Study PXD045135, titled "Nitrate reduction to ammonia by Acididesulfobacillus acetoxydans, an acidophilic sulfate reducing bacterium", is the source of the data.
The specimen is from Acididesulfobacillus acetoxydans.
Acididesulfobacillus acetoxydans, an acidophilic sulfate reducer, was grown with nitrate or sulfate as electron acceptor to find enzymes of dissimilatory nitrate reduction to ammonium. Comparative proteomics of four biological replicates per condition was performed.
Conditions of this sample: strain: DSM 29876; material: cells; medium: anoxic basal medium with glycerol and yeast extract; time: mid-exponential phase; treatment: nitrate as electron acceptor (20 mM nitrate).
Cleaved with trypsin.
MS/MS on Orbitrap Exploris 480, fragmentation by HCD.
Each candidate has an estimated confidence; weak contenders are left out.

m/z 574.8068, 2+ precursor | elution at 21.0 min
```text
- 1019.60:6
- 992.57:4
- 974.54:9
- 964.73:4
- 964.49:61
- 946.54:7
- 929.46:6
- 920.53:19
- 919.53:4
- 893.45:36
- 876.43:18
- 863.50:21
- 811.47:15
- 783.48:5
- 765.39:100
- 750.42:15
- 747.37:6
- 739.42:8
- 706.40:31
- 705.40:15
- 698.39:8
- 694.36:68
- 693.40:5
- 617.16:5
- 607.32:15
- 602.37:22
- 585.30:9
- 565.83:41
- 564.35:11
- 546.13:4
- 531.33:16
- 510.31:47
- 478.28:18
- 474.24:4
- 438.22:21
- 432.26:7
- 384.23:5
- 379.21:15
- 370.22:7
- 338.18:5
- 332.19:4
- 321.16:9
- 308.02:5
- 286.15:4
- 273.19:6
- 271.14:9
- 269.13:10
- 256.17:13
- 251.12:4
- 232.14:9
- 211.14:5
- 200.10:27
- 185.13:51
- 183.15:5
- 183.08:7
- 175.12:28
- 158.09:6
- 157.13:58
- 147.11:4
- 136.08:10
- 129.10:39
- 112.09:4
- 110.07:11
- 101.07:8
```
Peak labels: {"101.07": "imm(Q)", "112.09": "imm(R-17)", "157.13": "a2", "158.09": "y1-17", "175.12": "y1", "185.13": "b2", "200.10": "int. AQ", "232.14": "y2", "256.17": "b3", "271.14": "int. AQA", "379.21": "y3", "384.23": "b4", "438.22": "y8-18(2+)", "474.24": "y9-17(2+)", "478.28": "y4", "607.32": "y5", "694.36": "y6", "765.39": "y7", "876.43": "y8-17", "893.45": "y8", "964.49": "y9"}
Call: ALAQASEVFGR
Probability correct: 0.90
Lower-ranked matches: -
Formula: C50H81N15O16
Theoretical neutral mass: 1147.5986 Da
Matched intensity: 54%
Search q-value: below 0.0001
Source protein: 3-hydroxyacyl-CoA dehydrogenase type-2 (DEACI_1945, A0A8S0WY48)
Protein positions: 69-79
Taxon: Acididesulfobacillus acetoxydans
Likely interfering peptide: ERLGELIYR (2+), giving b2 286.15, y2 338.18, y4 564.35, b5 585.30, y5 693.40, b6 698.39, y6 750.42, b7 811.47, y7 863.50, b8 974.54, y8 1019.60